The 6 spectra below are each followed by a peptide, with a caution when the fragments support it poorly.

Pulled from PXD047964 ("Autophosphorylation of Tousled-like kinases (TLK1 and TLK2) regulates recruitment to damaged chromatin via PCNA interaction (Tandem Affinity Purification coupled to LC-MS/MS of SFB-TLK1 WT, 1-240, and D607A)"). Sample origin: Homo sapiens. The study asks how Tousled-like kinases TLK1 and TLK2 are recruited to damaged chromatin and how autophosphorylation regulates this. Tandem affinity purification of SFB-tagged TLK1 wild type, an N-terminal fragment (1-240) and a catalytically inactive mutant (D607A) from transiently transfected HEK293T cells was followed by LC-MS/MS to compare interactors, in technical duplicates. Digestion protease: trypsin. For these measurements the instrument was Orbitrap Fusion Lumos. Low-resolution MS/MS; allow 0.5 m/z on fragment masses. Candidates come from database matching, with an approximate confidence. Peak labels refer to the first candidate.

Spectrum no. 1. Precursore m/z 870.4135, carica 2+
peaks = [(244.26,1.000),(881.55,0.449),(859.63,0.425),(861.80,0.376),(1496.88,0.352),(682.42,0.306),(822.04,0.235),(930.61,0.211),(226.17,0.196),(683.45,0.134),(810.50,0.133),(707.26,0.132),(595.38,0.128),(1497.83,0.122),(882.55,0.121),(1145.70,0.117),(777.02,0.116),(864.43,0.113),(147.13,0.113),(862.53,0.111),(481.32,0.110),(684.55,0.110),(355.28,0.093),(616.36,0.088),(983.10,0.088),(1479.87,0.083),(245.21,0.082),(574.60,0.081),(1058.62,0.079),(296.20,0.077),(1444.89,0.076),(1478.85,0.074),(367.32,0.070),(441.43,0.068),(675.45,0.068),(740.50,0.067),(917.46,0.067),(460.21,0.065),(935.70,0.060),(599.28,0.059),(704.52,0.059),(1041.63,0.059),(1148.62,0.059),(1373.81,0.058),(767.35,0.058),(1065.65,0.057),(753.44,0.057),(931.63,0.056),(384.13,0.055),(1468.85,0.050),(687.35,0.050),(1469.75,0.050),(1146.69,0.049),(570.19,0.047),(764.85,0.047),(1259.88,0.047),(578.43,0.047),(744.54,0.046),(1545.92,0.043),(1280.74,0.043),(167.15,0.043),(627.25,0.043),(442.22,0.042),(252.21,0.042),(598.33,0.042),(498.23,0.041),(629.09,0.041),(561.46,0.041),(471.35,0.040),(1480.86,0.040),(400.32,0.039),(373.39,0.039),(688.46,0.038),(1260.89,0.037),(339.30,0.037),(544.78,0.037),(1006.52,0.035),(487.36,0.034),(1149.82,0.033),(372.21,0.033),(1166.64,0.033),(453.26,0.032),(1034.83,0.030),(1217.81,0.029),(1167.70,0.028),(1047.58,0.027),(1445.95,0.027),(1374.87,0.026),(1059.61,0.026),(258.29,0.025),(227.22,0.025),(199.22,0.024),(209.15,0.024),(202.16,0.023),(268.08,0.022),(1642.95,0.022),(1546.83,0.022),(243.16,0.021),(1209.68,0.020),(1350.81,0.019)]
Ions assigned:
y1 147.13
a2 167.15
y2 244.26
b3 296.20
a4 339.30
y3-H2O 355.28
b4 367.32
y3 373.39
y4 460.21
b5 481.32
b6-NH3 578.43
b6 595.38
y6 675.45
b7 682.42
b7 isotope 683.45
y7-H2O 744.54
b8 810.50
y16++ 822.04
y8 859.63
precursor-H2O++ 861.80
b9-NH3 864.43
b9 881.55
b9 isotope 882.55
y9 930.61
y9 isotope 931.63
y10-NH3 1041.63
b11-H2O 1047.58
y10 1058.62
y10 isotope 1059.61
b11 1065.65
y11 1145.70
y11 isotope 1146.69
b12-H2O 1148.62
b12 1166.64
b12 isotope 1167.70
b13 1280.74
b14-NH3 1350.81
y13 1373.81
y13 isotope 1374.87
y14 1444.89
y14 isotope 1445.95
b15-H2O 1478.85
b15-NH3 1479.87
b15-NH3 isotope 1480.86
b15 1496.88
b15 isotope 1497.83
y15 1545.92
y15 isotope 1546.83
y16 1642.95
ID: PPTANNSQAPSTNSEPK (confidence 99%)

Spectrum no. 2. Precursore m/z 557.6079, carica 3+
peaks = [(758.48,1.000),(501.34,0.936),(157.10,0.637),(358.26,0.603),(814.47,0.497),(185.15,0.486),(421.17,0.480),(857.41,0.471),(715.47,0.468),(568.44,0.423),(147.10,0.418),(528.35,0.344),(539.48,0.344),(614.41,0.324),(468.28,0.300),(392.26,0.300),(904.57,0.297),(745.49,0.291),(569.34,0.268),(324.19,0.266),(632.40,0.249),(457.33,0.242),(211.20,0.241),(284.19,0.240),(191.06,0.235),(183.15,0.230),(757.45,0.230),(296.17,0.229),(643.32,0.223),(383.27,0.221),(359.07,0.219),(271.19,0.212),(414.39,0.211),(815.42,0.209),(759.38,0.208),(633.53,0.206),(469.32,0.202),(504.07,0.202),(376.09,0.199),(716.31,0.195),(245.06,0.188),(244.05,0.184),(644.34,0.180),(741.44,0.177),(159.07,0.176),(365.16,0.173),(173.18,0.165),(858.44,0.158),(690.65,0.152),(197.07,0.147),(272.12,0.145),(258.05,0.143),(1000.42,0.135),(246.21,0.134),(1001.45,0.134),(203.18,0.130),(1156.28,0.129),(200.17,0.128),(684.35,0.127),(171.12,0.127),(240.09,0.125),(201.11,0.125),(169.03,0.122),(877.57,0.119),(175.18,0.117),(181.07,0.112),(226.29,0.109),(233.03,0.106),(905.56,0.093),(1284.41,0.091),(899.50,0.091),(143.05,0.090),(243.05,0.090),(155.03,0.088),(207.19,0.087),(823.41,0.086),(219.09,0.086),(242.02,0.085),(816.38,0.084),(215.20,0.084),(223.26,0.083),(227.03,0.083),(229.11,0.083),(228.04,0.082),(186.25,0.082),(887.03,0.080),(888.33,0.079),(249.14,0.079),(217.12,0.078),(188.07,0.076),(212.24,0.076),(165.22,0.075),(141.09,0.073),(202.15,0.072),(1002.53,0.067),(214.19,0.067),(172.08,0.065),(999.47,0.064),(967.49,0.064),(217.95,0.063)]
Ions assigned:
y1 147.10
immonium W 159.07
b3++ 211.20
y2-H2O 226.29
y2 244.05
a2 296.17
b2 324.19
b5++ 358.26
y3-NH3 383.27
b3 421.17
y4 457.33
y5 528.35
b4 568.44
y6 643.32
b5 715.47
b5 isotope 716.31
y7 758.48
y7 isotope 759.38
b6 814.47
b6 isotope 815.42
y8 857.41
y8 isotope 858.44
ID: HWPFM(ox)VVN(deam)DAGRPK (confidence 80%); else HWPFM(ox)VVNDAGR(cit)PK (confidence 5%)

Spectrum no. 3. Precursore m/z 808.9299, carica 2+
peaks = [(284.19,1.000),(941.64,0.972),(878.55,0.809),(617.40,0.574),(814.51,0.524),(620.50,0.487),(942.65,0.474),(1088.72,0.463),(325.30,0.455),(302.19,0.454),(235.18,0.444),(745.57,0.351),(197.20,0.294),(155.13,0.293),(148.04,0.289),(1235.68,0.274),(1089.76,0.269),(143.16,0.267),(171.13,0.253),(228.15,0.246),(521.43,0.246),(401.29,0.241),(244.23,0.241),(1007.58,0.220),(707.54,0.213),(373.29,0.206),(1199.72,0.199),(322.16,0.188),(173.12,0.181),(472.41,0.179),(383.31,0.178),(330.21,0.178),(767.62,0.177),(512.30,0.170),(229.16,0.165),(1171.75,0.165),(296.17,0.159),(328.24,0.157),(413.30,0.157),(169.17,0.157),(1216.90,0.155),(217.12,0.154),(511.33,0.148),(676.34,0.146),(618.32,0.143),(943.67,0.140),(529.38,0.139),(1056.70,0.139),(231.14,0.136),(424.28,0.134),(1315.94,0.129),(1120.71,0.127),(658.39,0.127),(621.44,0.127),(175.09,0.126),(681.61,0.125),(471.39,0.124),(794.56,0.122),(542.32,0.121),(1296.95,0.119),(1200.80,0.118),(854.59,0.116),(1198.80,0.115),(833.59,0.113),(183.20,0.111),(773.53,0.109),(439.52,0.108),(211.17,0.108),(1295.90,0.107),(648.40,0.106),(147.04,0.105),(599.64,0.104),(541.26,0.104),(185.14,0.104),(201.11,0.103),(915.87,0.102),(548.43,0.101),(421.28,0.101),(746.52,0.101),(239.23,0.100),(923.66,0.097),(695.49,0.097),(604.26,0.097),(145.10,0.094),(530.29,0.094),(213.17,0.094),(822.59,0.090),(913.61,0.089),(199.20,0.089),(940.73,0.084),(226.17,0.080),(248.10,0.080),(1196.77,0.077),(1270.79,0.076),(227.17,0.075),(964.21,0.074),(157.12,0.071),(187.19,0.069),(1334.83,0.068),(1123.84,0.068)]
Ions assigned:
a2 145.10
y1 148.04
b2-H2O 155.13
b2 173.12
y2-H2O 217.12
y2 235.18
b3-H2O 284.19
b3 302.19
y3 322.16
a4 or y7++ 373.29
b4-H2O 383.31
b4 401.29
y4 421.28
y9++ 471.39
b5-H2O 511.33
b5-NH3 512.30
b5 529.38
y6 617.40
y6 isotope 618.32
a6 648.40
b6-H2O 658.39
b6 676.34
y7 745.57
y7 isotope 746.52
b7 or y14++ 773.53
b8-H2O 854.59
y9 941.64
y9 isotope 942.65
y10 1088.72
y10 isotope 1089.76
b11 1196.77
y11-NH3 1199.72
y11-NH3 isotope 1200.80
b12 1295.90
y12 1315.94
ID: ATEVQFPVKPVVSSE (confidence 99%)

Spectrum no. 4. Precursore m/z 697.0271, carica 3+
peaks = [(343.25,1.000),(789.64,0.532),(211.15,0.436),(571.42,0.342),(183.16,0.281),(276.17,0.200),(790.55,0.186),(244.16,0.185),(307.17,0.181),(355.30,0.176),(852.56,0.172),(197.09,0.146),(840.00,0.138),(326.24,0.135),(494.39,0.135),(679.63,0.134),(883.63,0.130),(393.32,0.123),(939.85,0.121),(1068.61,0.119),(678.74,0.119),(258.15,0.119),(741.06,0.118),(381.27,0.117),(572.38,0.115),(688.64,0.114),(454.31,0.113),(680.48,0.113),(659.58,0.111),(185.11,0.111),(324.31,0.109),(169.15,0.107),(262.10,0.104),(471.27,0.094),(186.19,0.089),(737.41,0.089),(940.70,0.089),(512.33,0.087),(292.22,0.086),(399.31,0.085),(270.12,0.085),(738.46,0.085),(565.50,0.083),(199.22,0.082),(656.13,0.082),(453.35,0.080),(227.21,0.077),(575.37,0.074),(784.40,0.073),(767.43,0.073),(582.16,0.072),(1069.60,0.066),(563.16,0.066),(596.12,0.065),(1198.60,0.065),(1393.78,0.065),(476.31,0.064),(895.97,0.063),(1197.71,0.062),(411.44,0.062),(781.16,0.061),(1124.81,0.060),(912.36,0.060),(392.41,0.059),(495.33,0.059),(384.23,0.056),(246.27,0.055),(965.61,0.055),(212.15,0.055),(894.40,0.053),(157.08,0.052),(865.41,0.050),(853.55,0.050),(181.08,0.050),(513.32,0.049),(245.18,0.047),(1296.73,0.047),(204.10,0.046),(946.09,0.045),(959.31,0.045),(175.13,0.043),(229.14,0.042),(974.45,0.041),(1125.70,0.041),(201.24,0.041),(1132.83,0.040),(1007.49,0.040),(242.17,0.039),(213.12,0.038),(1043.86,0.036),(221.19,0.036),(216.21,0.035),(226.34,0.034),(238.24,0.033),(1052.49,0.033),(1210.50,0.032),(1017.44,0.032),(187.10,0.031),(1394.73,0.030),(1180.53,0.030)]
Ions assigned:
y1 175.13
a2 183.16
b2 211.15
y2-H2O 244.16
y2 262.10
b3 324.31
y3-H2O 343.25
b4-H2O 393.32
b4 411.44
b5-H2O or y15+++ 494.39
b5 512.33
y5 571.42
y5 isotope 572.38
y20+++ 659.58
y15++ 741.06
y16++ 789.64
y17++ 840.00
y8 852.56
y8 isotope 853.55
y18++ 883.63
y19++ 939.85
b10 965.61
y11 1124.81
y11 isotope 1125.70
y13 1296.73
y14 1393.78
y14 isotope 1394.73
ID: LPLSTPSPGN(deam)GSQGSHPLVSR (confidence 55%); else LPLSTPSPGNGSQ(deam)GSHPLVSR (confidence 40%)

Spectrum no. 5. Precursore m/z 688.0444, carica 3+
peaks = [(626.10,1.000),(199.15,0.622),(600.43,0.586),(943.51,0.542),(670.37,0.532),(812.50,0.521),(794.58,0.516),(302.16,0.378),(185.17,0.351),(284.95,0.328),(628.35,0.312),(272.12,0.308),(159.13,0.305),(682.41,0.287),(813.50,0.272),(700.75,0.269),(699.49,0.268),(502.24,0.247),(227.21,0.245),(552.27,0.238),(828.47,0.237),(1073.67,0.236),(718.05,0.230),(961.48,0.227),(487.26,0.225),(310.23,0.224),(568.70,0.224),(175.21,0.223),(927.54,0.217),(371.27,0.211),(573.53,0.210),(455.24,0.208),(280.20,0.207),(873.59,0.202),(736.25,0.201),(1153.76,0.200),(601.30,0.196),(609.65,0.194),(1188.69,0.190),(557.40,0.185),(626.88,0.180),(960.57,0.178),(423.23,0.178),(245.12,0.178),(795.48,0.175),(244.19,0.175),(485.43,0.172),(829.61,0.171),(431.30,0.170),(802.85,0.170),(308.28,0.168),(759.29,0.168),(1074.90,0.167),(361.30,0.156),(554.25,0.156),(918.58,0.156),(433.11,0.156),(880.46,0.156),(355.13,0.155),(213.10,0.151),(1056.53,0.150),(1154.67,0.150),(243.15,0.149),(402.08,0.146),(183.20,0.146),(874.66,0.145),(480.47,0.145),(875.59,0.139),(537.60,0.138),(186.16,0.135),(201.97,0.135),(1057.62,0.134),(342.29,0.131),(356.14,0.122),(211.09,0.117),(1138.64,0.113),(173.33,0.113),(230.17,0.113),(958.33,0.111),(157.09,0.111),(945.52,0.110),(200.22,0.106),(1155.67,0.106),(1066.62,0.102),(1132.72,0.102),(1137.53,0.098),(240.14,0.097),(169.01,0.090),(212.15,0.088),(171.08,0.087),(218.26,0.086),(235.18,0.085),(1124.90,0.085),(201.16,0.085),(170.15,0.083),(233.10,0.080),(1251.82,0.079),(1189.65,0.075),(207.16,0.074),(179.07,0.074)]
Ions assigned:
y1-H2O 157.09
y1 175.21
a2 199.15
b2 227.21
y4++ 244.19
y2 272.12
b8++ 455.24
y4 487.26
y5 600.43
y5 isotope 601.30
y11++ 626.10
b5 628.35
y6 699.49
y13++ 718.05
b7 812.50
b7 isotope 813.50
y7 828.47
y16++ 918.58
y8 943.51
y9 1056.53
ID: LLSK(cam)EPSPPIDEVINTPR (confidence 65%); else LLSKE(cam)PSPPIDEVINTPR (confidence 10%); else anything else (confidence 25%)

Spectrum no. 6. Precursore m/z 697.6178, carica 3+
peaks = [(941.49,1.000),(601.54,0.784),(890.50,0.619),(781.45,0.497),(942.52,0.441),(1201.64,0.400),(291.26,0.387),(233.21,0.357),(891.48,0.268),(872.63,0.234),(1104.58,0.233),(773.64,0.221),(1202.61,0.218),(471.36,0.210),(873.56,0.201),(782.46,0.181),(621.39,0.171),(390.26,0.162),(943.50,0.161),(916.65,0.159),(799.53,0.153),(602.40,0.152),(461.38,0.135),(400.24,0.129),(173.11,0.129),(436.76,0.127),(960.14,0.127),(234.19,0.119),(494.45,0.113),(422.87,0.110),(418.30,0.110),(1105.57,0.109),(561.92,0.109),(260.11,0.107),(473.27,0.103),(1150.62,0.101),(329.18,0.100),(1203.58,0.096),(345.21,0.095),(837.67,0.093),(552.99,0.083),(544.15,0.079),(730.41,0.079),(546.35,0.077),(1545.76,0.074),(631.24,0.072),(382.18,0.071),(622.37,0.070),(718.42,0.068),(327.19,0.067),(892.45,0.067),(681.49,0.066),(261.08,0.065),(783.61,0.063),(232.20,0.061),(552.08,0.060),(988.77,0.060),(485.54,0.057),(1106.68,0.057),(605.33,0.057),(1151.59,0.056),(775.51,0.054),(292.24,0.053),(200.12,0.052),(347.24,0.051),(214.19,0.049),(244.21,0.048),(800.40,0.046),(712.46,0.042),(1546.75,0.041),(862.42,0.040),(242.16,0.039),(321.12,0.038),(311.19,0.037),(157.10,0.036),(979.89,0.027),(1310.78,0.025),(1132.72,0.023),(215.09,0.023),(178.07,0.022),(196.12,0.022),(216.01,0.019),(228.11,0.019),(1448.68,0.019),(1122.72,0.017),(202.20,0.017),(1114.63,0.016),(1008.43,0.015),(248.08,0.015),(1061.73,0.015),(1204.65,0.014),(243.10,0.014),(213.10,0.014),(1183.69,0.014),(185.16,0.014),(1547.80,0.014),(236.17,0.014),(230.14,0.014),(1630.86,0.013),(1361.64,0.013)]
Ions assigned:
b2 173.11
a3 232.20
b3-H2O 242.16
b3 260.11
y3 291.26
y6++ 311.19
b4-H2O 329.18
b4 347.24
y4 or a5 390.26
b5-H2O 400.24
b5 418.30
b9-H2O++ 436.76
y5 461.38
y8++ 471.36
b10++ 494.45
b6 546.35
y9++ 552.99
y10++ 601.54
y6 621.39
y6 isotope 622.37
y11++ 681.49
b8-H2O 712.46
b8 730.41
y13++ 773.64
y7 781.45
y7 isotope 782.46
y14++ 837.67
b9 890.50
b9 isotope 891.48
y16++ 916.65
y8 941.49
y8 isotope 942.52
y17++ 960.14
y18++ 988.77
y9 1104.58
y9 isotope 1105.57
b11 1150.62
b11 isotope 1151.59
y10 1201.64
y10 isotope 1202.61
y11 1361.64
y12 1448.68
y13 1545.76
y13 isotope 1546.75
ID: N(deam)GSSAKPSC(cam)PYC(cam)C(cam)C(cam)AVGSK (confidence 95%)